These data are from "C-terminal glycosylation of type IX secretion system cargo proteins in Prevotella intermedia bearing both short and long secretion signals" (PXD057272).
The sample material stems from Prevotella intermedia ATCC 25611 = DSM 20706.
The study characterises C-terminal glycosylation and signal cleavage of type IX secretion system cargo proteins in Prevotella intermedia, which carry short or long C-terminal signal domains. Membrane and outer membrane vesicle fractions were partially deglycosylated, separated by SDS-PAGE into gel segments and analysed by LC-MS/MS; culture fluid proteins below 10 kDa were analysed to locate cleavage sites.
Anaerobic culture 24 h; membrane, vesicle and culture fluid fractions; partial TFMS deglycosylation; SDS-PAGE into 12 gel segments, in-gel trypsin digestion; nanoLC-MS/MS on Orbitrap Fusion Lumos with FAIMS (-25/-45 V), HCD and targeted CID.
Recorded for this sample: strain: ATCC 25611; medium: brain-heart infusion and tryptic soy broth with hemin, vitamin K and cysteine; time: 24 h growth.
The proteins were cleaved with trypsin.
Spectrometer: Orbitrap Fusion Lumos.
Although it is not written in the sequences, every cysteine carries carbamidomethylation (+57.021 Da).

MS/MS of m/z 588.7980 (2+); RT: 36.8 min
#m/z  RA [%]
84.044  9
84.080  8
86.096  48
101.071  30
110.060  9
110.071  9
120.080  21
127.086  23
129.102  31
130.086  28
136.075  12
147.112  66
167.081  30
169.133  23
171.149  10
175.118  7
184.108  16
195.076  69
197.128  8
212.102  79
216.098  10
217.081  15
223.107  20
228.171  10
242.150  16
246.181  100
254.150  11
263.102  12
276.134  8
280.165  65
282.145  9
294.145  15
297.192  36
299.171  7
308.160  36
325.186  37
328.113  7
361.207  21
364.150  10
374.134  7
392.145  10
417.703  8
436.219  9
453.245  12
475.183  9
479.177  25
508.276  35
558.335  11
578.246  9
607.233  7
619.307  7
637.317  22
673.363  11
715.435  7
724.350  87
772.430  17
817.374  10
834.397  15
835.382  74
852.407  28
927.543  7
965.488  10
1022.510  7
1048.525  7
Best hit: (+26)-QGLQSEFDVK (0.85); alternatively another sequence or form (0.15)
PTMs: an acetaldehyde adduct on the N-terminus
Precursor error: -0.7 ppm
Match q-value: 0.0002
Neutral mass: 1175.581 Da
Residues whose order the peaks leave open: none
Identified fragments: 246.181 [y2]; 724.350 [y6]; 212.102 [b2]; 835.382 [y7-NH3]; 195.076 [b2-NH3]; 147.112 [y1]; 86.096 [imm. L/I]; 325.186 [b3]; 297.192 [a3]; 308.160 [b3-NH3]; 508.276 [y4]; 129.102 [y1-H2O]; 101.071 [imm. Q]; 130.086 [y1-NH3]; 852.407 [y7]; 479.177 [internal SEFD]; 127.086 [a1]; 637.317 [y5]; 120.080 [imm. F]; 361.207 [y3]; 184.108 [a2]; 242.150 [internal LQ]; 834.397 [y7-H2O]; 217.081 [internal SE]; 263.102 [internal FD]; 453.245 [b4]; 216.098 [internal QS]; 364.150 [internal SEF]; 228.171 [y2-H2O]; 965.488 [y8]; 392.145 [internal EFD]; 84.044 [imm. E-H2O]; 436.219 [b4-NH3]; 84.080 [imm. K-NH3]; 417.703 [y7-H2O(2+)]; 374.134 [internal EFD-H2O]; 619.307 [y5-H2O]; 299.171 [internal GLQ]; 1022.510 [y9]